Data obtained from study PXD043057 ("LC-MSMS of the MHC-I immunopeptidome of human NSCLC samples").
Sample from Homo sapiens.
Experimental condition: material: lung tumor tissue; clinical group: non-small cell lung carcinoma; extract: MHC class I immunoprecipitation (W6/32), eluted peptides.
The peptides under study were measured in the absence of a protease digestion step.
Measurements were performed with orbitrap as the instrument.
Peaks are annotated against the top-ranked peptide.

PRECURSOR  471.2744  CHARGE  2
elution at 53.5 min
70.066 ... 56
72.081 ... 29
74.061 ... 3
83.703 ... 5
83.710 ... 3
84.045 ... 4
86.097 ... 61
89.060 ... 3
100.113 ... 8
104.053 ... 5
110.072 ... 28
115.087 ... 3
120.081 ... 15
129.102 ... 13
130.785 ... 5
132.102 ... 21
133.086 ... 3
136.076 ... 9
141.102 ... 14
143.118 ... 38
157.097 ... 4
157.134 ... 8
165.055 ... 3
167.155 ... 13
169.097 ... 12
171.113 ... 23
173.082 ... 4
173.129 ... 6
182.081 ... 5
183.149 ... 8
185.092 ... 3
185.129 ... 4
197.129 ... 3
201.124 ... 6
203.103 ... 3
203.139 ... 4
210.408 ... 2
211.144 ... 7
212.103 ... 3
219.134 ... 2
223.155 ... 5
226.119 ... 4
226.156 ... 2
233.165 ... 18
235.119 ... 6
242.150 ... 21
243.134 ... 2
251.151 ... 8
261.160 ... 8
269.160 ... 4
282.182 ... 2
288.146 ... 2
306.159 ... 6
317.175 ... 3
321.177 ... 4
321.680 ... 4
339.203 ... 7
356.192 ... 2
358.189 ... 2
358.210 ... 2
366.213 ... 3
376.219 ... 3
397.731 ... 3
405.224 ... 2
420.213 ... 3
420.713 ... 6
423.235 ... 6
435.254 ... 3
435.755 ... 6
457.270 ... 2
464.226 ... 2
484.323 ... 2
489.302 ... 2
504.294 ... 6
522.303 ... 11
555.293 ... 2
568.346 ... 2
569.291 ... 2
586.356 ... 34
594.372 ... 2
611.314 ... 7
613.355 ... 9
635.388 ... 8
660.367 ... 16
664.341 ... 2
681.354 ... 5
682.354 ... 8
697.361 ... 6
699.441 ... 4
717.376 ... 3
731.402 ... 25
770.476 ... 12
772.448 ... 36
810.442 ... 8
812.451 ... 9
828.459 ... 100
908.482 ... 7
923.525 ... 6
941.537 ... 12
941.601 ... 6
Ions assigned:
  132.102 y1
  660.367 y6
  731.402 y7
  828.459 y8
  211.144 b2
  282.182 b3
  339.203 b4
  810.442 b8
  243.134 y2-18
  321.680 y6-18^2+
  183.149 a2
  941.537 prec
  226.119 internal PAG
  70.066 imm(P)
  72.081 imm(V)
  84.045 imm(E-18)
  86.097 imm(L/I)
Best match: LPAGSRVEL 0.98
Modified residues: none
Monoisotopic mass: 940.5342 Da
Mass error: +0.1 ppm
Cleavages seen: 5 of 8
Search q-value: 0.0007
Order not fixed by the main ion series: S5-E8